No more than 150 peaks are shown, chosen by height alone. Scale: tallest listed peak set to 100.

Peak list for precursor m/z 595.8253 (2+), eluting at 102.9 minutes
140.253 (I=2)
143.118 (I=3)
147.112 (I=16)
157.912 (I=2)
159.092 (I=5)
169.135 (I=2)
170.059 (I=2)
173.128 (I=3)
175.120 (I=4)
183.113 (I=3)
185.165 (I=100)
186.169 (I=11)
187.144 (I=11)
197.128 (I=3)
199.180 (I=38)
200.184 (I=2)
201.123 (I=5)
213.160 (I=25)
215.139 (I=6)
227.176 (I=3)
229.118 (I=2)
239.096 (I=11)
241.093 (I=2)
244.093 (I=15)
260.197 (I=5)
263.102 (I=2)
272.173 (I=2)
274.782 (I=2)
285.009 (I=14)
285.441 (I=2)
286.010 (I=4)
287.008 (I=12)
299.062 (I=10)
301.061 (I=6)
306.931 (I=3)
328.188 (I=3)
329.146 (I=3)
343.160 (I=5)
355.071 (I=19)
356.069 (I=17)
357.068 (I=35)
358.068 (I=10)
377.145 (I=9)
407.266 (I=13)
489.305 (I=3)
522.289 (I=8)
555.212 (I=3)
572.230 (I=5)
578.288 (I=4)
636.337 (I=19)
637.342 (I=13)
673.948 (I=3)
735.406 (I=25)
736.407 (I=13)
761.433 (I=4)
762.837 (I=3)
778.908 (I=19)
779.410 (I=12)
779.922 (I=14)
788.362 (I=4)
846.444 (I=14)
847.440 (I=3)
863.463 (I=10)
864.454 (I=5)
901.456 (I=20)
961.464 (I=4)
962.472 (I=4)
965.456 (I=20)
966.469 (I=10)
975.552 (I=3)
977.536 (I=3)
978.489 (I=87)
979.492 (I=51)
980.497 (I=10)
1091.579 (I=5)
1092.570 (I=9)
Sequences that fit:
1) VIDQVNDFLK - 0.99
PTMs: none; Formula: C54H87N13O17; Monoisotopic mass: 1189.6343 Da; Explained intensity: 55%; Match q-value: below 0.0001; Source protein: Flagellum-specific ATP synthase (fliI, Q6MHY3); Residues: 410-419; Protein's organism: Bdellovibrio bacteriovorus; Order taken from the database: none
Peaks accounted for: y1 147.112, a2 185.165, a2 isotope 186.169, internal-ID-CO 201.123, b2 213.160, internal-ID 229.118, internal-DQ 244.093, y2 260.197, internal-DF 263.102, b3 328.188, internal-VND 329.146, internal-DQV 343.160, internal-NDF 377.145, y3 407.266, y4 522.289, y5 636.337, y5 isotope 637.342, y6 735.406, y6 isotope 736.407, y7-NH3 846.444, y7 863.463, y8-NH3 961.464, y8-NH3 isotope 962.472, y8 978.489, y8 isotope 979.492, y8 2nd isotope 980.497, y9 1091.579

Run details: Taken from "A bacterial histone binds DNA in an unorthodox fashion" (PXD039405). Experimental condition: organism: Bdellovibrio bacteriovorus; material: cells; extract: whole cell extract; method: Q Exactive, HCD, 120 min gradient. Cleaved with trypsin. Dissociation method: HCD.